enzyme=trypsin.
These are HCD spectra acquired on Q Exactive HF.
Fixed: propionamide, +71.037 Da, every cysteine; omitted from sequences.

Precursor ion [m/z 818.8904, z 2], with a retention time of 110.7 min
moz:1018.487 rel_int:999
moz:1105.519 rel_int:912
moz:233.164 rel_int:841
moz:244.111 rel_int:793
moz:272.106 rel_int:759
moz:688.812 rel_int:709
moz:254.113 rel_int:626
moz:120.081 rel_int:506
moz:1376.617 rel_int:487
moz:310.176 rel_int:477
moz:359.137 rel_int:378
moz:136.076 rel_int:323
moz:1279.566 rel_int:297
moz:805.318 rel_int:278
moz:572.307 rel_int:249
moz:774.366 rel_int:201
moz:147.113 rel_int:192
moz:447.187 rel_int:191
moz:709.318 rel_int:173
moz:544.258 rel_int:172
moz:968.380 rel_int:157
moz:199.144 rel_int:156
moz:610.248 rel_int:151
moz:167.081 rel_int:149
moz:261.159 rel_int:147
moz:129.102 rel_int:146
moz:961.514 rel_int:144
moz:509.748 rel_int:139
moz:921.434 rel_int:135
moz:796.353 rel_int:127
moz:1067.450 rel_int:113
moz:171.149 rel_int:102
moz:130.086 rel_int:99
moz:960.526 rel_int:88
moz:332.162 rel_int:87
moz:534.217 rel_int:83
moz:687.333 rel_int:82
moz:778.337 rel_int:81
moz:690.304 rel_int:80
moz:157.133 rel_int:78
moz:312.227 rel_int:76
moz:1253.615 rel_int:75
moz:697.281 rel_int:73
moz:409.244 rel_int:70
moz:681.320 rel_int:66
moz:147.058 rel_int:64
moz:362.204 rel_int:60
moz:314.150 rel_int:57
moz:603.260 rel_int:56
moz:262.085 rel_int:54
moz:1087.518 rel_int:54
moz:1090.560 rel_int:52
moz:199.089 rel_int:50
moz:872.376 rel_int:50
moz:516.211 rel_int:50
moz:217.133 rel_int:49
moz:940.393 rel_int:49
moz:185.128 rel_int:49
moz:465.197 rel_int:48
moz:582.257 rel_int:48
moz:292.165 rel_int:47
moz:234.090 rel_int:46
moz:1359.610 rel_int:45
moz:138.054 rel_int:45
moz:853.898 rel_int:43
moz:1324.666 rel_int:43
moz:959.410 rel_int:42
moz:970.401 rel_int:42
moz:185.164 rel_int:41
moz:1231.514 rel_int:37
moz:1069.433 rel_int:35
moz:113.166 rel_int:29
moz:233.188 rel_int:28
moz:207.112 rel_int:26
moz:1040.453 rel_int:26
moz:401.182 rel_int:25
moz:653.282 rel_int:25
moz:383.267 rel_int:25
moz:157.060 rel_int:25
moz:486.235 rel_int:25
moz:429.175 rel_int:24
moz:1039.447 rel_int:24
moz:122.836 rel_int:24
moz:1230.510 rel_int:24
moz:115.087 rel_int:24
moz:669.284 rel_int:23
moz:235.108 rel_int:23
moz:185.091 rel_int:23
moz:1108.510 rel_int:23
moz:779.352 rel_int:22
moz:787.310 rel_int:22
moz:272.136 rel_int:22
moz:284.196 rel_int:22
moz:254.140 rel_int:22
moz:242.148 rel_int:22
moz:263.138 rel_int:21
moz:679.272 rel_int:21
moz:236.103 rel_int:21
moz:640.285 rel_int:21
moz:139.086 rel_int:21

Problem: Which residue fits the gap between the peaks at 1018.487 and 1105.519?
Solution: The gap amounts to 87.032; the matching residue is serine (S) at residue mass 87.032.

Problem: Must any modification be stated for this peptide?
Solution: No, none.

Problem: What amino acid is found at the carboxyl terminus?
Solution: Lysine, written K.

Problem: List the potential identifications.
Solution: FIPCSPFSDYVYK, probability 0.99

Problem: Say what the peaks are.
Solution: [(120.081, "imm(F)"), (129.102, "y1-H2O"), (130.086, "y1-NH3"), (136.076, "imm(Y)"), (147.113, "y1"), (167.081, "int. SP-H2O"), (185.091, "int. SP"), (207.112, "int. FS-CO"), (233.164, "a2"), (234.090, "int. CS-CO"), (235.108, "int. FS"), (244.111, "int. PC-CO"), (261.159, "b2"), (262.085, "int. CS"), (263.138, "int. YV"), (272.106, "int. PC"), (292.165, "y2-H2O"), (310.176, "y2"), (314.150, "int. SPF-H2O"), (332.162, "int. SPF"), (359.137, "int. PCS"), (409.244, "y3"), (447.187, "int. PFSD"), (465.197, "int. SDYV"), (509.748, "y8(2+)"), (544.258, "y9-H2O(2+)"), (572.307, "y4"), (603.260, "int. PCSPF"), (610.248, "int. PFSDY"), (640.285, "y10(2+)"), (687.333, "y5"), (688.812, "y11(2+)"), (709.318, "int. PFSDYV"), (774.366, "y6"), (921.434, "y7"), (1018.487, "y8"), (1087.518, "y9-H2O"), (1105.519, "y9"), (1279.566, "y10"), (1376.617, "y11")]

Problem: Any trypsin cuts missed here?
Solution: Zero.

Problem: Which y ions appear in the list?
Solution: y1, y2, y3, y4, y5, y6, y7, y8, y9, y10 and y11.

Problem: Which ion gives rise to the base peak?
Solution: You are looking at y8 at m/z 1018.487, which corresponds to the last 8 residues (PFSDYVYK), charge 1+.